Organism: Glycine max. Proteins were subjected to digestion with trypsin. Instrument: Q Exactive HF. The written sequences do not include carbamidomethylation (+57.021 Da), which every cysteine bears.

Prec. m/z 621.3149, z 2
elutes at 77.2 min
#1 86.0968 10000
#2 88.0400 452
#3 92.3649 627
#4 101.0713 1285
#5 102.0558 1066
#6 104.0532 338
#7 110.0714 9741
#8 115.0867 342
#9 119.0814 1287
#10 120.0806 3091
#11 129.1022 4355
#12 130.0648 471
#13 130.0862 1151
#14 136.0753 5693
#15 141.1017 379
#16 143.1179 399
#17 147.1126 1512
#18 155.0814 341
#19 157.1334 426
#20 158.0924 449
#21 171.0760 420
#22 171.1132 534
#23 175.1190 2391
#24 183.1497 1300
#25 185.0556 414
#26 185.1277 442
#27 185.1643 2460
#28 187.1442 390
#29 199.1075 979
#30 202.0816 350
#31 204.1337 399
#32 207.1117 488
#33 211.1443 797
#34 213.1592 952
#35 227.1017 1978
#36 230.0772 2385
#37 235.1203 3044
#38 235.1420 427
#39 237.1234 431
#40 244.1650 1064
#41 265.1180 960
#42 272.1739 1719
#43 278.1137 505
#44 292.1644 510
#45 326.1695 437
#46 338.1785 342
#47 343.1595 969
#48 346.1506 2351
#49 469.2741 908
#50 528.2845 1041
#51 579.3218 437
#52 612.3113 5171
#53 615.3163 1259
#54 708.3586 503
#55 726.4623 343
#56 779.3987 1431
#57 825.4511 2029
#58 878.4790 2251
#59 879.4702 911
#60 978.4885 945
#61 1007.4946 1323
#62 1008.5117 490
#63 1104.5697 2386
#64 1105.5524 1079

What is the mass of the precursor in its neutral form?
1240.615 Da = 2 × (m/z − 1.00728).

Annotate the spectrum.
86.0968: immonium L/I | 102.0558: immonium E | 110.0714: immonium H | 120.0806: immonium F | 143.1179: int VA-CO | 158.0924: y(1)-NH3 | 171.1132: int VA | 175.1190: y(1) | 199.1075: int PE-CO | 227.1017: int PE | 235.1203: b(2) | 326.1695: int PEV | 346.1506: b(3)-H2O | 579.3218: y(5) | 612.3113: parent-H2O++ | 708.3586: y(6) | 779.3987: y(7) | 878.4790: y(8) | 1104.5697: y(10)

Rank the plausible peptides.
HPEVAEFLGSR, almost certain, 99%

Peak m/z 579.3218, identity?
The signal at m/z 579.3218 corresponds to y(5), namely the last 5 residues (FLGSR), charge 1+.

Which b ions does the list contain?
b2.

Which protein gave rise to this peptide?
Damage-control phosphatase ARMT1-like metal-binding domain-containing protein (LOC100789699, K7N4U8), residues 403 to 413 (not unique: other genes encoding it, 2).